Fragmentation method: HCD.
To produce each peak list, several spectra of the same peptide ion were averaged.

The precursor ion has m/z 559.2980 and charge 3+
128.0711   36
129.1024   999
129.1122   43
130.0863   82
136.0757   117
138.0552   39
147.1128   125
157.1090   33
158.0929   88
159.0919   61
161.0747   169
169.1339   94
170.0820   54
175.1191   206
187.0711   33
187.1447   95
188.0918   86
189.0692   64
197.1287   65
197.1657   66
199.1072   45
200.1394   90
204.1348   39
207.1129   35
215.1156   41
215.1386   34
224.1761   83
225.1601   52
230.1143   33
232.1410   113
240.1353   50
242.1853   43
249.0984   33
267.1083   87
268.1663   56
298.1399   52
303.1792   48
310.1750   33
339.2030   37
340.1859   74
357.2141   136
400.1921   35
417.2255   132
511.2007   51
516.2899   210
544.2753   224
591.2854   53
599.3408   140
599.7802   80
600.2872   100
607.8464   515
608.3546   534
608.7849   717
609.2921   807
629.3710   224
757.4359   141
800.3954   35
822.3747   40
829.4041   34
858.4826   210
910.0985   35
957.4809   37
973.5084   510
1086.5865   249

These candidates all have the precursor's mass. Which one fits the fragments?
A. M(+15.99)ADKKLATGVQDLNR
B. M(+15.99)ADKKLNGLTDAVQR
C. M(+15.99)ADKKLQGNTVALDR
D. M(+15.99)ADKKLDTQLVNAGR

Choice D (M(+15.99)ADKKLDTQLVNAGR). Matched b and y ions per candidate: 5 for A, 5 for B, 4 for C and 11 for D.

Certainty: 99%
Ions assigned:
175.12,y1
232.14,y2
303.18,y3
417.23,y4
516.29,y5
629.37,y6
757.44,y7
858.48,y8
973.51,y9
1086.59,y10
607.85,y11^2
157.11,y1-H2O
158.09,y1-NH3
215.12,y2-NH3
400.19,y4-NH3
599.34,y11-NH3^2
800.40,b7-H2O
357.21,int. KLD
129.11,imm(R)
608.35,y11^2 isotope